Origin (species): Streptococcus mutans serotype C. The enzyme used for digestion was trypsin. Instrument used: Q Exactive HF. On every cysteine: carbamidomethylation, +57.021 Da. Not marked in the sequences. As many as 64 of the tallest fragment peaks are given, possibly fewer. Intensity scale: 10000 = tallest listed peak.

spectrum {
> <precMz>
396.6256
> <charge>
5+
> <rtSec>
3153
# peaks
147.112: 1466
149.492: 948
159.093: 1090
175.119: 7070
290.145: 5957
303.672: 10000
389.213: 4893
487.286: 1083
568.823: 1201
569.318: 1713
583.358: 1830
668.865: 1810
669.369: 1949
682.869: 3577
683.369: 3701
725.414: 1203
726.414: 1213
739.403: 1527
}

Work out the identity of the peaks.
175.119 = y1, 290.145 = y2, 389.213 = y3, 583.358 = b5, 487.286 = b8^2+, 568.823 = b9^2+, 682.869 = b11^2+, 739.403 = b12^2+, 683.369 = b11^2+ iso1

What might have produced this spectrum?
  IREALPHRYPMLLVDR - 99%

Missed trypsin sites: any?
2, located after R2 and R8.

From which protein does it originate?
3-hydroxyacyl-[acyl-carrier-protein] dehydratase FabZ (fabZ, A0AAX1K2D6), residues 7 to 22.

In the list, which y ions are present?
y1, y2 and y3.